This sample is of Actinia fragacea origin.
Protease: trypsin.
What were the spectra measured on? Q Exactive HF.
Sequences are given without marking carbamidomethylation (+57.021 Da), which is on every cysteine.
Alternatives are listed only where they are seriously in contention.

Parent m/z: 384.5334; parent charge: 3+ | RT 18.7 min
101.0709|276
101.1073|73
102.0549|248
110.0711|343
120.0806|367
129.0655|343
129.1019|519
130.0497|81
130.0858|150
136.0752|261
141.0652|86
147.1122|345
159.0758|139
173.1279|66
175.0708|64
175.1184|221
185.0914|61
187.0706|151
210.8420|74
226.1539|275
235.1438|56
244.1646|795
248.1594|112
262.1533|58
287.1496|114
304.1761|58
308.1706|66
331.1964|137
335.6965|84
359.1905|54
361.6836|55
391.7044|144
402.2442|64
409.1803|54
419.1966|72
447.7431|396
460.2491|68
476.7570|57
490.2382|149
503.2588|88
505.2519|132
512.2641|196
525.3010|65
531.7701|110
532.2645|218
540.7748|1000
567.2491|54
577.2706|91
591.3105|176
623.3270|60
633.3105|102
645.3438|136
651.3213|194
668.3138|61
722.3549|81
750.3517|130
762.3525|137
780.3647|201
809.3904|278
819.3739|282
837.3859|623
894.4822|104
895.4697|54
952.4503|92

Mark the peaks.
147.1122 y1
244.1646 y2
331.1964 y3
591.3105 y5
894.4822 y7
447.7431 y7^2
512.2641 y8^2
540.7748 y9^2
129.0655 b2
129.1019 y1-18
130.0858 y1-17
226.1539 y2-18
503.2588 y8-18^2
531.7701 y9-18^2
532.2645 y9-17^2
101.0709 a2
159.0758 GE-28 internal
185.0914 SP internal
187.0706 GE internal
304.1761 FR internal
490.2382 GEFR internal
101.1073 imm K
102.0549 imm E
120.0806 imm F
136.0752 imm Y

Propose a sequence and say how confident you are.
AGEFRPYSPK
Assignment confidence: 99%

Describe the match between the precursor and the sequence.
The calculated m/z is 384.5330, so the error is +1.1 ppm.

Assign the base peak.
For m/z 540.7748, the assignment is y9^2: the last 9 residues (GEFRPYSPK), charge 2+.

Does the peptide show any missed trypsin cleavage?
No.